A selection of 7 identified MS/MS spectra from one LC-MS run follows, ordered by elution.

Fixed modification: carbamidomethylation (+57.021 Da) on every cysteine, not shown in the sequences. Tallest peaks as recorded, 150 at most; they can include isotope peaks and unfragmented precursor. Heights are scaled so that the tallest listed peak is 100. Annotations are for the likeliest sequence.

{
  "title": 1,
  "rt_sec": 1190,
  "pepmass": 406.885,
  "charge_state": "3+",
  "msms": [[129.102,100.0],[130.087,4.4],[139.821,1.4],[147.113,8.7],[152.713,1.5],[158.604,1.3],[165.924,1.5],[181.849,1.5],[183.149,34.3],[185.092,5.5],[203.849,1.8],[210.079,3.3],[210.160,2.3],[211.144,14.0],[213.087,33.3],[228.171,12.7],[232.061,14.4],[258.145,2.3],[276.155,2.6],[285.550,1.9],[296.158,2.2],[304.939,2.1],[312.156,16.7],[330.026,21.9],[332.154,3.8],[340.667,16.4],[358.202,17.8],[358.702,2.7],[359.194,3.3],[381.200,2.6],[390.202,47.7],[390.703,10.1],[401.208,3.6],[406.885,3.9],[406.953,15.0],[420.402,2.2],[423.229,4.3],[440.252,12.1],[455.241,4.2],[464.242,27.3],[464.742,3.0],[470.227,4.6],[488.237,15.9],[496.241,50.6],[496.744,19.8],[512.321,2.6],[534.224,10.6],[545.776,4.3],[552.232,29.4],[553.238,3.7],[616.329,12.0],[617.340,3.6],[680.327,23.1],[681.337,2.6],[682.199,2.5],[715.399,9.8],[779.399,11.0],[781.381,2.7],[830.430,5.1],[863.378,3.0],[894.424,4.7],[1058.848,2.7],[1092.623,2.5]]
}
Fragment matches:
  147.11 y1 +K
  276.16 y2 +E
  552.23 y4 +EM(ox)
  680.33 y5 +K
  340.67 y5^2
  779.40 y6 +V
  390.20 y6^2
  894.42 y7 +D
  496.24 y8^2 +P
  545.78 y9^2 +V
  228.17 b2 +KV
  440.25 b4 +PD
  129.10 y1-18
  130.09 y1-17
  258.15 y2-18
  359.19 y3-64
  488.24 y4-64
  534.22 y4-18
  616.33 y5-64
  332.15 y5-17^2
  715.40 y6-64
  358.20 y6-64^2
  381.20 y6-18^2
  830.43 y7-64
  464.24 y8-64^2
  210.16 b2-18
  211.14 b2-17
  423.23 b4-17
  401.21 precursor-17^3
  406.89 precursor^3
  185.09 internal-PD-28
  213.09 internal-PD
  312.16 internal-VPD
  358.70 y6-64^2 iso1
  390.70 y6^2 iso1
  464.74 y8-64^2 iso1
  496.74 y8^2 iso1
  553.24 y4 iso1
What it could be:
- KVPDVKEM(ox)EK: high

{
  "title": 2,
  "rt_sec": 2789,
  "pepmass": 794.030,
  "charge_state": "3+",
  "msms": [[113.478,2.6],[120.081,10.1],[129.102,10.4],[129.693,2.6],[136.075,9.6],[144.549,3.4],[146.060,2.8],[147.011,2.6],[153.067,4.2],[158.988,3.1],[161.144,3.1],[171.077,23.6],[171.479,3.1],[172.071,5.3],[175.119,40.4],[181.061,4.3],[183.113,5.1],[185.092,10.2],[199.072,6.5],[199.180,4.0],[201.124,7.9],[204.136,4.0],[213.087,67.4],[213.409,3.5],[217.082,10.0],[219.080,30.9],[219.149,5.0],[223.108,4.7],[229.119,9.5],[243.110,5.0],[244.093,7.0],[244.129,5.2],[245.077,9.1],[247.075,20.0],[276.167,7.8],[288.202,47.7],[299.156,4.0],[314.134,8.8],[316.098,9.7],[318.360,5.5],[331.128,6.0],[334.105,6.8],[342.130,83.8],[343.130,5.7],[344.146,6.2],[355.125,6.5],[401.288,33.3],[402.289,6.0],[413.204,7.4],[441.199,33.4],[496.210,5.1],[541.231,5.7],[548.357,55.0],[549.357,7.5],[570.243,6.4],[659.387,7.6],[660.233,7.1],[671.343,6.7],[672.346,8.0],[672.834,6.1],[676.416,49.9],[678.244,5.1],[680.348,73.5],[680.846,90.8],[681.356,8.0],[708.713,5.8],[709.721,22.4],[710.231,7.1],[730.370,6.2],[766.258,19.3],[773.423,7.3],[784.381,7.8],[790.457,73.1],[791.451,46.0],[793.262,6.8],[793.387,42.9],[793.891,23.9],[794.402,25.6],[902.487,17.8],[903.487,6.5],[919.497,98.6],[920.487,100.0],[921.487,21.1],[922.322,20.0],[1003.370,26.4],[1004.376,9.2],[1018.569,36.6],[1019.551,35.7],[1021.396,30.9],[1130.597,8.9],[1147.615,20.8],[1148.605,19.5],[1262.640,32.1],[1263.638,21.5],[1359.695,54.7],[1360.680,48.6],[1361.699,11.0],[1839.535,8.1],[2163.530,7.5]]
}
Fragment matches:
  175.12 y1 +R
  288.20 y2 +L
  401.29 y3 +I
  548.36 y4 +F
  676.42 y5 +Q
  790.46 y6 +N
  919.50 y7 +E
  1018.57 y8 +V
  1147.62 y9 +E
  1262.64 y10 +D
  1359.70 y11 +P
  680.35 y11^2
  247.08 b2 +DM
  334.11 b3 +S
  678.24 b6 +ESQ
  922.32 b8 +DE
  659.39 y5-17
  773.42 y6-17
  1130.60 y9-17
  671.34 y11-18^2
  316.10 b3-18
  660.23 b6-18
  1003.37 b9-18
  219.08 a2
  185.09 internal-PD-28
  199.07 internal-SE-18
  201.12 internal-EV-28
  213.09 internal-PD
  217.08 internal-SE
  229.12 internal-EV
  243.11 internal-NQ
  244.09 internal-QD
  245.08 internal-DE
  331.13 internal-SQD
  342.13 internal-PDE
  344.15 internal-DEV
  441.20 internal-DEVP
  570.24 internal-PDEVE
  120.08 immonium F
  343.13 internal-PDE iso1
  402.29 y3 iso1
  549.36 y4 iso1
  680.85 y11^2 iso1
  1004.38 b9-18 iso1
  1263.64 y10 iso1
What it could be:
- DMSESQDEVPDEVENQFILR: fairly high

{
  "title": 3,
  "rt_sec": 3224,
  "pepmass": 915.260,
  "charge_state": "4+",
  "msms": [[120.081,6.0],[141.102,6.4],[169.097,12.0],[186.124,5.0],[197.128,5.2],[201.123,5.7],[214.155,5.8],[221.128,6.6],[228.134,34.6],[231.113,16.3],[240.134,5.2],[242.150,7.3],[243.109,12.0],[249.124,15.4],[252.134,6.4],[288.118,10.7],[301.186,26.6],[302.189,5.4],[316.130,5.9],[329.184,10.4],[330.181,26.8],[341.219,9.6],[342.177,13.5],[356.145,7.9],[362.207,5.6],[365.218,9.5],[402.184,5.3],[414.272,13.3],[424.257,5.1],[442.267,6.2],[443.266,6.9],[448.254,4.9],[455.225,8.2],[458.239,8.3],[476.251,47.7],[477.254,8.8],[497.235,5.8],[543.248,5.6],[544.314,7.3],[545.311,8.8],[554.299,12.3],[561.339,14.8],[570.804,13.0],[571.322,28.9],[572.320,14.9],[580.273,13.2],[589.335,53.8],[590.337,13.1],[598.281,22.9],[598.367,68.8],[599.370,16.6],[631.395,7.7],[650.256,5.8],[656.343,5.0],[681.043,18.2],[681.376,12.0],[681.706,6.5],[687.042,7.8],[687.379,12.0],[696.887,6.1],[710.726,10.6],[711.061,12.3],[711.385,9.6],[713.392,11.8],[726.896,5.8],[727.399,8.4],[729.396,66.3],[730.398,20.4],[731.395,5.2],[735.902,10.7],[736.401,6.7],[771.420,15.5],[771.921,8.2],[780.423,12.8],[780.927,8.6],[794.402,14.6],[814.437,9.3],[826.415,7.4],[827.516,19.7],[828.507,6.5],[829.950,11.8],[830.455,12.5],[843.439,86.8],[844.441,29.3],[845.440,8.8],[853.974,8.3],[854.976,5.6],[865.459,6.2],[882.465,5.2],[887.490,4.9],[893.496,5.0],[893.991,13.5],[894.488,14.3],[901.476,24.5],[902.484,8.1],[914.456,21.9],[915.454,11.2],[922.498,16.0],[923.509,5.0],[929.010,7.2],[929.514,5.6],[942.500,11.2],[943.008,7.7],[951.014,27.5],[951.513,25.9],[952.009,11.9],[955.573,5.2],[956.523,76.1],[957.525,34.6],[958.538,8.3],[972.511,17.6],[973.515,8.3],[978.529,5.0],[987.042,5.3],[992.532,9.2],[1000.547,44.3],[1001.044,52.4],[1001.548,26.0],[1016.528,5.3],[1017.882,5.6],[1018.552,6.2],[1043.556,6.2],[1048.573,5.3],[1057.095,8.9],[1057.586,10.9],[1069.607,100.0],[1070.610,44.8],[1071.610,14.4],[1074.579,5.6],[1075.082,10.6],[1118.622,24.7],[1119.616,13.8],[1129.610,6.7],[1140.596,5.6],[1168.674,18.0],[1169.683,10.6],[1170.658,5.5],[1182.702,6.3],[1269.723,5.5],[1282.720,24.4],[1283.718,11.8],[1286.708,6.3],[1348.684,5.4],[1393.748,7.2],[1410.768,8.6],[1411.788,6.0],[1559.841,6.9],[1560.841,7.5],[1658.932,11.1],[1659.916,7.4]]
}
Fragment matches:
  301.19 y3 +GPK
  414.27 y4 +I
  545.31 y5 +M
  729.40 y7 +PS
  843.44 y8 +N
  956.52 y9 +I
  1069.61 y10 +L
  1168.67 y11 +V
  1282.72 y12 +N
  1410.77 y13 +Q
  1170.66 y34^3
  249.12 b2 +FT
  476.25 b4 +VQ
  589.34 b5 +I
  853.97 b16^2
  1074.58 b21^2
  711.39 y7-18
  826.42 y8-17
  1393.75 y13-17
  696.89 y13-18^2
  231.11 b2-18
  330.18 b3-18
  458.24 b4-18
  571.32 b5-18
  893.50 b17-18^2
  893.99 b17-17^2
  929.01 b18-18^2
  221.13 a2
  448.25 a4
  561.34 a5
  141.10 internal-PA-28
  169.10 internal-PA
  197.13 internal-PV
  201.12 internal-TV
  214.16 internal-QI-28
  228.13 internal-VQ
  242.15 internal-QI
  243.11 internal-QN
  316.13 internal-PSM
  329.18 internal-TVQ
  341.22 internal-VQI
  342.18 internal-VQN
  365.22 internal-PVPA
  442.27 internal-TVQI
  497.24 internal-PPSQS
  598.28 internal-PPSQST
  120.08 immonium F
  302.19 y3 iso1
  477.25 b4 iso1
  572.32 b5-18 iso1
  590.34 b5 iso1
  730.40 y7 iso1
  731.40 y7 iso2
  844.44 y8 iso1
  845.44 y8 iso2
  894.49 b17-17^2 iso1
  929.51 b18-18^2 iso1
  957.53 y9 iso1
  1070.61 y10 iso1
  1071.61 y10 iso2
  1075.08 b21^2 iso1
  1169.68 y11 iso1
  1283.72 y12 iso1
What it could be:
- FTVQIPPSQSTPVKPVPATTAVQNVLINPSMIGPK picked at isotope +1: fairly high

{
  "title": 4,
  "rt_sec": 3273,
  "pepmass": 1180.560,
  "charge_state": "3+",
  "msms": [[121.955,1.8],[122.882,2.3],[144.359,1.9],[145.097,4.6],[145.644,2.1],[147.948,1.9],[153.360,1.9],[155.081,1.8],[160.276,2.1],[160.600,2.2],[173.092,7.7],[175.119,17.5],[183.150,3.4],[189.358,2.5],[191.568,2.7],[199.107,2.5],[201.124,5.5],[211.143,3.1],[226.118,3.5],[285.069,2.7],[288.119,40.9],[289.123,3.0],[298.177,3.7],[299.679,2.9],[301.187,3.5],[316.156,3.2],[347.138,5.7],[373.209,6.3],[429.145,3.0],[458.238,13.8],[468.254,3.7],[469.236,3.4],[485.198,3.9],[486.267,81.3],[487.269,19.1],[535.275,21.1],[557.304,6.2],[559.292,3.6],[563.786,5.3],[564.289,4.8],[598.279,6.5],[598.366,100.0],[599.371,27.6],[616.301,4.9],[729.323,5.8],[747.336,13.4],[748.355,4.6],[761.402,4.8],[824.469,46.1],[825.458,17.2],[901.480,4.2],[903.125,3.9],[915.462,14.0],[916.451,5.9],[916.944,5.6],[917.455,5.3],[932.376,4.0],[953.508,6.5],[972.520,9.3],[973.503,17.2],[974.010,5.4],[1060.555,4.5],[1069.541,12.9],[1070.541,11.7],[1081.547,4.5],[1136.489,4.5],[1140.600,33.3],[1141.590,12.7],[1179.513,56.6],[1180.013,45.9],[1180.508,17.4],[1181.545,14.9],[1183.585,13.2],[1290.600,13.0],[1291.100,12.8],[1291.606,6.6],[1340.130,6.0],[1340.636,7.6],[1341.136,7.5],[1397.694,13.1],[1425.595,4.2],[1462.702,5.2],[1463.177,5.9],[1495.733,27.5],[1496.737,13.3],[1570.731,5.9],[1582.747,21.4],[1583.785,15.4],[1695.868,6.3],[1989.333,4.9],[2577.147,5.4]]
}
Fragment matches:
  175.12 y1 +R
  598.37 y5
  901.48 y8 +STD
  972.52 y9 +A
  1140.60 y11 +PA
  1495.73 y14 +PEE
  1582.75 y15 +S
  1695.87 y16 +L
  973.50 y18^2 +IH
  1462.70 y27^2
  173.09 b2 +TA
  288.12 b3 +D
  616.30 b6 +ISQ
  155.08 b2-18
  598.28 b6-18
  145.10 a2
  201.12 internal-IS
  298.18 internal-LSP
  289.12 b3 iso1
  599.37 y5 iso1
  974.01 y18^2 iso1
  1496.74 y14 iso1
What it could be:
- TADISQM(ox)LVCTADGDIHLSPEEPAASTDPNIVR: fairly high

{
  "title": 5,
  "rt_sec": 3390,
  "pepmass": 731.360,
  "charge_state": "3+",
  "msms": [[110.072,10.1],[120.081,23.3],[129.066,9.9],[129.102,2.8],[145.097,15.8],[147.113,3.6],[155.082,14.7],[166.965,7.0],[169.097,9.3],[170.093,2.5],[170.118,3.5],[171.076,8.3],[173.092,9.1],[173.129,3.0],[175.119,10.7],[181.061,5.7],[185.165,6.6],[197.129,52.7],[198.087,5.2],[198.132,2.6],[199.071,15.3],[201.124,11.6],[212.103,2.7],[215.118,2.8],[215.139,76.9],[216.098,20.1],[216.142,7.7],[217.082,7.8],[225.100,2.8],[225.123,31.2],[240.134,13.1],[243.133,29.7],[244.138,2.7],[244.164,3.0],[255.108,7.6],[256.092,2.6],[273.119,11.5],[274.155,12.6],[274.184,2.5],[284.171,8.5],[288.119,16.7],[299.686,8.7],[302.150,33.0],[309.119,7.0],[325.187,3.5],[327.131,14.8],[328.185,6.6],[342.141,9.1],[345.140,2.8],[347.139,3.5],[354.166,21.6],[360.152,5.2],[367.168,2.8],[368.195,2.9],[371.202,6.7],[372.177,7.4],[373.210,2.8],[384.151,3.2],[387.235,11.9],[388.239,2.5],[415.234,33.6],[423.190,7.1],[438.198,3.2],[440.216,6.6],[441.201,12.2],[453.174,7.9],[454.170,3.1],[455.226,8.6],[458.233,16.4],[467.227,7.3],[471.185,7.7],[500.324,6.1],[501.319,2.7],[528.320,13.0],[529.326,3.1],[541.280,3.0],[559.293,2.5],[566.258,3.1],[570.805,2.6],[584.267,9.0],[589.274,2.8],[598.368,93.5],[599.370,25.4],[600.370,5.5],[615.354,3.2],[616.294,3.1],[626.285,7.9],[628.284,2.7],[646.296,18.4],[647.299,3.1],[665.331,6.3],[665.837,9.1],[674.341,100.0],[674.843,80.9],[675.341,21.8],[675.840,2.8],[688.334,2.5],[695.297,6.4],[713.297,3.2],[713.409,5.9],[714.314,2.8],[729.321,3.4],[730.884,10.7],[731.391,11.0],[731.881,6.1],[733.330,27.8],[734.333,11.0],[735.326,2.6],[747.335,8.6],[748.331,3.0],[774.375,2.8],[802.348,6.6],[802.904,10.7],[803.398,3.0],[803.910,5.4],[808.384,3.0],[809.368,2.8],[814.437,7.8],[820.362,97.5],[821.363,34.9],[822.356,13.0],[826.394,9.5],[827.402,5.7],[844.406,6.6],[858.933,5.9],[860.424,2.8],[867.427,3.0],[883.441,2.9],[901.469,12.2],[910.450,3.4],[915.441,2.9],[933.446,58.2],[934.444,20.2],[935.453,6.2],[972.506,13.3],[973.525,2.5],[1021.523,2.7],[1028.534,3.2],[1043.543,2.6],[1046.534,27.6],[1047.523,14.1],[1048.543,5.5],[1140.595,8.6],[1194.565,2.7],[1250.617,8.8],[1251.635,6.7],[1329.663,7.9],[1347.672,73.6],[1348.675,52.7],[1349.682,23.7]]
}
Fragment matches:
  147.11 y1 +K
  284.17 y2 +H
  371.20 y3 +S
  458.23 y4 +S
  589.27 y5 +M
  646.30 y6 +G
  733.33 y7 +S
  367.17 y7^2
  820.36 y8 +S
  933.45 y9 +I
  467.23 y9^2
  1046.53 y10 +L
  1250.62 y12 +GF
  1347.67 y13 +P
  674.34 y13^2
  802.90 y16^2 +GSI
  910.45 y18^2 +SQ
  243.13 b2 +EI
  372.18 b3 +E
  844.41 b8
  129.10 y1-18
  628.28 y6-18
  802.35 y8-18
  915.44 y9-18
  1329.66 y13-18
  665.33 y13-18^2
  225.12 b2-18
  354.17 b3-18
  441.20 b4-18
  826.39 b8-18
  215.14 a2
  155.08 internal-PG
  173.13 internal-SI-28
  198.09 internal-SQ-18
  199.07 internal-ES-18
  201.12 internal-SI
  216.10 internal-SQ
  217.08 internal-ES
  225.10 internal-SH
  255.11 internal-SQG-18
  273.12 internal-SQG
  302.15 internal-PGF
  327.13 internal-ESQ-18
  345.14 internal-ESQ
  360.15 internal-SQGS
  415.23 internal-IPGF
  528.32 internal-PGFLI
  615.35 internal-PGFLIS
  110.07 immonium H
  120.08 immonium F
  216.14 a2 iso1
  244.14 b2 iso1
  529.33 internal-PGFLI iso1
  647.30 y6 iso1
  665.84 y13-18^2 iso1
  674.84 y13^2 iso1
  675.34 y13^2 iso2
  675.84 y13^2 iso3
  734.33 y7 iso1
  821.36 y8 iso1
  827.40 b8-18 iso1
  934.44 y9 iso1
  935.45 y9 iso2
  1348.68 y13 iso1
  1349.68 y13 iso2
What it could be:
- EIESQGSIPGFLISSGMSSHK picked at isotope +1: fairly high

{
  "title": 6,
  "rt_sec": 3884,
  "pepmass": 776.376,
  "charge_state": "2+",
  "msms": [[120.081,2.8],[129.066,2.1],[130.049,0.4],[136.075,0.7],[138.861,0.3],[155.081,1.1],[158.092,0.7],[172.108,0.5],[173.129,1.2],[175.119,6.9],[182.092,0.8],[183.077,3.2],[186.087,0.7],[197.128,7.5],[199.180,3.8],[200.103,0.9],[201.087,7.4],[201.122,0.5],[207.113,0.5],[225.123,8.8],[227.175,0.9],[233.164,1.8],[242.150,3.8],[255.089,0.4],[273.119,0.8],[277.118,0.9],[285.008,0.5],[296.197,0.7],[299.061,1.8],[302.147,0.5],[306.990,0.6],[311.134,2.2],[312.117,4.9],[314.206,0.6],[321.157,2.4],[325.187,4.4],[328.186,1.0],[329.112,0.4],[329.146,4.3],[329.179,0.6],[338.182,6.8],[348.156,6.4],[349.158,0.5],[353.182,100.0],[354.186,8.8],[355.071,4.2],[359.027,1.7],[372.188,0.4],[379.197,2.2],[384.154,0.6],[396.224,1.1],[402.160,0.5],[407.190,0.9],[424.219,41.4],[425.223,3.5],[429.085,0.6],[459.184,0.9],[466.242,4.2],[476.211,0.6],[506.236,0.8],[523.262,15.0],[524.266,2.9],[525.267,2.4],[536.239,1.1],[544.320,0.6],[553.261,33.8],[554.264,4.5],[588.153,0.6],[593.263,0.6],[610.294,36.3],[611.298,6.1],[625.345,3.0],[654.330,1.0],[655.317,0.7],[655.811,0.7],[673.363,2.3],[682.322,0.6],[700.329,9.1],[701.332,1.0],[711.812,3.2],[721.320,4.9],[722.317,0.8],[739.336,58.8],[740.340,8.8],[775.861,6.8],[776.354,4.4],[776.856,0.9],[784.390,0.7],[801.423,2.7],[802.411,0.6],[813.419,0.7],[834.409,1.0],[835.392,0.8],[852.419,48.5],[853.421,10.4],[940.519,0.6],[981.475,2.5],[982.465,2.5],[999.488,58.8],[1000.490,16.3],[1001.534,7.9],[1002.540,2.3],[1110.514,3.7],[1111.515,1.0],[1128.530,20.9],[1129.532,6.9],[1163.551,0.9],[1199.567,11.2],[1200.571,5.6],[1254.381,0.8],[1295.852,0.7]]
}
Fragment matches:
  175.12 y1 +R
  338.18 y2 +Y
  466.24 y3 +Q
  523.26 y4 +G
  610.29 y5 +S
  739.34 y6 +E
  852.42 y7 +I
  999.49 y8 +F
  1128.53 y9 +E
  1199.57 y10 +A
  225.12 b2 +(pyro)-QL
  353.18 b3 +Q
  424.22 b4 +A
  553.26 b5 +E
  700.33 b6 +F
  813.42 b7 +I
  158.09 y1-17
  321.16 y2-17
  506.24 y4-17
  593.26 y5-17
  721.32 y6-18
  834.41 y7-18
  835.39 y7-17
  981.48 y8-18
  982.47 y8-17
  1110.51 y9-18
  655.32 y11-18^2
  207.11 b2-18
  407.19 b4-17
  536.24 b5-17
  682.32 b6-18
  197.13 a2
  325.19 a3
  396.22 a4
  525.27 a5
  172.11 internal-QA-28
  183.08 internal-AE-18
  186.09 internal-GQ
  200.10 internal-QA
  201.09 internal-AE
  242.15 internal-LQ
  273.12 internal-SGQ
  277.12 internal-EF
  311.13 internal-QAE-18
  329.15 internal-QAE
  348.16 internal-AEF
  402.16 internal-ESGQ
  476.21 internal-QAEF
  120.08 immonium F
  136.08 immonium Y
  349.16 internal-AEF iso1
  354.19 b3 iso1
  425.22 b4 iso1
  524.27 y4 iso1
  554.26 b5 iso1
  611.30 y5 iso1
  701.33 b6 iso1
  722.32 y6-18 iso1
  740.34 y6 iso1
  853.42 y7 iso1
  1000.49 y8 iso1
  1111.52 y9-18 iso1
  1129.53 y9 iso1
  1200.57 y10 iso1
What it could be:
- (pyro)-QLQAEFIESGQYR: high

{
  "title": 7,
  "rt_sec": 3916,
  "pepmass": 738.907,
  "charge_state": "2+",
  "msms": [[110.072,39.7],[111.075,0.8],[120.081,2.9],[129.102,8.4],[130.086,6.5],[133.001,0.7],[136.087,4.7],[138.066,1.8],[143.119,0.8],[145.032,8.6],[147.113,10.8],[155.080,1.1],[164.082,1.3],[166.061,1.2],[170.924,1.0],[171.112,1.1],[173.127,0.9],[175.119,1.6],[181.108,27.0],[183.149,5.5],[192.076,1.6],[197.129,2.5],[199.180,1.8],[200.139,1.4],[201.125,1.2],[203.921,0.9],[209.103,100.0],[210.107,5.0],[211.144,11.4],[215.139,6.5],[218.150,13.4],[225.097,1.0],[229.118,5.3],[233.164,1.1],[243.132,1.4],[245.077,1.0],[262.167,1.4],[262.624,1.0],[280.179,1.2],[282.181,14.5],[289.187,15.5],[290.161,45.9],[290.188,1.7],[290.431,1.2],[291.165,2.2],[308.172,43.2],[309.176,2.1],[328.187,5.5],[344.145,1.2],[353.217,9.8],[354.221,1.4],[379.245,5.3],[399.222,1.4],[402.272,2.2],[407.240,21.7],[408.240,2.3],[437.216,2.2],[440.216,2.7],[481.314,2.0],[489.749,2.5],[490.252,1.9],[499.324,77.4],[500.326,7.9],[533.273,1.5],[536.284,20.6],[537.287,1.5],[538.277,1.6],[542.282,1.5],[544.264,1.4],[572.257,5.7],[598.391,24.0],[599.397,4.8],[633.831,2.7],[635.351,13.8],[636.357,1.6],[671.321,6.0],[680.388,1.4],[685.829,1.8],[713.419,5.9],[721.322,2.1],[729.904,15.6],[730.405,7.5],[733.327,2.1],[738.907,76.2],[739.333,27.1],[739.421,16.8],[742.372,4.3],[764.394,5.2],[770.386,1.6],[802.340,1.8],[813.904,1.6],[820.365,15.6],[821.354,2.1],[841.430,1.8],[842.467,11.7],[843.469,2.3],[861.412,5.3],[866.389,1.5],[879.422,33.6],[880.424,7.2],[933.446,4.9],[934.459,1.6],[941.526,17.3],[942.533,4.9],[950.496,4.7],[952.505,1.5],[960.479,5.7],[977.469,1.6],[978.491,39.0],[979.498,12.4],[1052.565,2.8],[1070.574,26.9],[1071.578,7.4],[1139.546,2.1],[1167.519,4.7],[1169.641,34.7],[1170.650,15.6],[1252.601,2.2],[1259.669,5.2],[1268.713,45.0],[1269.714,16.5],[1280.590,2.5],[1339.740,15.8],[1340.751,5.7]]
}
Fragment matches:
  147.11 y1 +K
  218.15 y2 +A
  289.19 y3 +A
  402.27 y4 +L
  499.32 y5 +P
  598.39 y6 +V
  713.42 y7 +D
  842.47 y8 +E
  941.53 y9 +V
  1070.57 y10 +E
  1169.64 y11 +V
  1268.71 y12 +V
  1339.74 y13 +A
  209.10 b2 +HA
  308.17 b3 +V
  407.24 b4 +V
  536.28 b5 +E
  635.35 b6 +V
  764.39 b7 +E
  879.42 b8 +D
  440.22 b8^2
  978.49 b9 +V
  489.75 b9^2
  538.28 b10^2 +P
  1259.67 b12 +LA
  129.10 y1-18
  130.09 y1-17
  200.14 y2-18
  201.13 y2-17
  1052.57 y10-18
  290.16 b3-18
  861.41 b8-18
  960.48 b9-18
  181.11 a2
  280.18 a3
  379.25 a4
  950.50 a9
  729.90 precursor-18^2
  738.91 precursor^2
  143.12 internal-AV-28
  171.11 internal-AV
  183.15 internal-PL-28
  197.13 internal-VP
  211.14 internal-PL
  229.12 internal-VE
  245.08 internal-ED
  282.18 internal-PLA
  328.19 internal-VVE
  344.15 internal-VED
  353.22 internal-PLAA
  399.22 internal-AVVE
  110.07 immonium H
  111.08 immonium H iso1
  210.11 b2 iso1
  290.19 y3 iso1
  291.17 b3-18 iso1
  309.18 b3 iso1
  354.22 internal-PLAA iso1
  408.24 b4 iso1
  490.25 b9^2 iso1
  500.33 y5 iso1
  537.29 b5 iso1
  599.40 y6 iso1
  636.36 b6 iso1
  730.41 precursor-18^2 iso1
  843.47 y8 iso1
  880.42 b8 iso1
  942.53 y9 iso1
  979.50 b9 iso1
  1071.58 y10 iso1
  1170.65 y11 iso1
  1269.71 y12 iso1
  1340.75 y13 iso1
What it could be:
- HAVVEVEDVPLAAK: high

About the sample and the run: The sample under study is from Homo sapiens. The protein sample was treated with trypsin for digestion. Fragmentation: HCD.